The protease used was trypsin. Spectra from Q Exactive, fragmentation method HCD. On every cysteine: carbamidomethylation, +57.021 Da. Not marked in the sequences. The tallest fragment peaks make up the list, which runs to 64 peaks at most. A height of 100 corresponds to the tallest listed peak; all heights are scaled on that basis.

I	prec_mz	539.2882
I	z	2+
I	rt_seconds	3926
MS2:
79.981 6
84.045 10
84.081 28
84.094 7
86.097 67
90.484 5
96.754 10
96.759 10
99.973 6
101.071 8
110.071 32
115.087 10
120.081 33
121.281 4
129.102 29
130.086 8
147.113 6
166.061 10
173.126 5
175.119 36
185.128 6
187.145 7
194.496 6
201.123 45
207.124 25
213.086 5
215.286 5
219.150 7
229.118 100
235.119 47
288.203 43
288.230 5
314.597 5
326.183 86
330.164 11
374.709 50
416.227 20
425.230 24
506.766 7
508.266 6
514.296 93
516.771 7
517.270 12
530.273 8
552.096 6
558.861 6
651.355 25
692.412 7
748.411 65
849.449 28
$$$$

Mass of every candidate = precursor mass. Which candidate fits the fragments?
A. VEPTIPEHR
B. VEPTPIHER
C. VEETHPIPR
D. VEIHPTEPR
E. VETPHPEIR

E
Matched b and y ion counts: 6 for A, 6 for B, 4 for C, 4 for D and 11 for E.

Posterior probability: 99%
Peak annotations:
| m/z | ion |
|---|---|
| 84.045 | imm E-H2O |
| 86.097 | imm L/I |
| 110.071 | imm H |
| 175.119 | y(1) |
| 201.123 | a(2) |
| 207.124 | int(PH-CO) |
| 229.118 | b(2) |
| 235.119 | int(PH) |
| 288.203 | y(2) |
| 326.183 | y(5)^2 |
| 330.164 | b(3) |
| 374.709 | y(6)^2 |
| 416.227 | y(7)-H2O^2 |
| 425.230 | y(7)^2 |
| 514.296 | y(4) |
| 530.273 | p-H2O^2 |
| 651.355 | y(5) |
| 748.411 | y(6) |
| 849.449 | y(7) |